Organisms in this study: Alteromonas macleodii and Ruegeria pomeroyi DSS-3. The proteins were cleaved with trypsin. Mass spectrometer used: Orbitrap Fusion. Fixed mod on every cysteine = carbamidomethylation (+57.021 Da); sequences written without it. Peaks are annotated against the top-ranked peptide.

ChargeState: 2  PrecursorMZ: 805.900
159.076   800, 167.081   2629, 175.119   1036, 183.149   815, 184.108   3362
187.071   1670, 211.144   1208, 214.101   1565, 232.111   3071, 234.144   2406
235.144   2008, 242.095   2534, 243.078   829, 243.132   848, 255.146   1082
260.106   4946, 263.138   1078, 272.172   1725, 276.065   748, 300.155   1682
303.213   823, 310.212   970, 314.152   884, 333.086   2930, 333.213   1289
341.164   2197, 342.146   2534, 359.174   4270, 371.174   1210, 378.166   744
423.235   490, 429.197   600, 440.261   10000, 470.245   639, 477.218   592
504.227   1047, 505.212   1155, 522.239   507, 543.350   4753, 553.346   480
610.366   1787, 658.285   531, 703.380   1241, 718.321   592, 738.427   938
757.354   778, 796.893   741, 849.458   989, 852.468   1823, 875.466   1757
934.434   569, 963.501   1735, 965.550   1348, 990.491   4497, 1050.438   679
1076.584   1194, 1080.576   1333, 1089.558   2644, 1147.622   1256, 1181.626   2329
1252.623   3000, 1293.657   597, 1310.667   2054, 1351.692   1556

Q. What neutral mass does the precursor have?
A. 1609.785 Da, which is the difference m/z − 1.00728 multiplied by 2.

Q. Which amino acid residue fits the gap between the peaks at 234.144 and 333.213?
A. The observed gap, 99.069, agrees with the residue mass of valine (V), 99.068.

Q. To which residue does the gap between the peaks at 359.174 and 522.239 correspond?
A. With a residue mass of 163.063, tyrosine (Y) matches the gap of 163.065.

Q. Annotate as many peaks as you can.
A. 183.149 internal PL-CO | 211.144 internal PL | 232.111 a2 | 234.144 y2 | 235.144 internal VY-CO | 242.095 b2-H2O | 243.078 b2-NH3 | 260.106 b2 | 263.138 internal VY | 310.212 internal PLV | 333.213 y3 | 341.164 b3-H2O | 342.146 b3-NH3 | 359.174 b3 | 371.174 internal CPL | 378.166 internal YVD | 470.245 internal CPLV | 504.227 b4-H2O | 505.212 b4-NH3 | 522.239 b4 | 543.350 y5 | 703.380 y6 | 718.321 b6-H2O | 796.893 p-H2O++ | 875.466 y8 | 990.491 y9 | 1050.438 b9-H2O | 1089.558 y10 | 1252.623 y11 | 1351.692 y12

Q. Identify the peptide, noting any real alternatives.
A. QMVYVDATCPLVSK (prob. 0.99)
Probably co-isolated: DAIETDLNQGIPAPR, charge 2, m/z 805.41; its peaks: 175.119 y1 | 187.071 b2 | 272.172 y2 | 300.155 b3 | 429.197 b4 | 440.261 y4 | 553.346 y5 | 610.366 y6 | 738.427 y7 | 852.468 y8 | 965.550 y9 | 1080.576 y10 | 1181.626 y11 | 1310.667 y12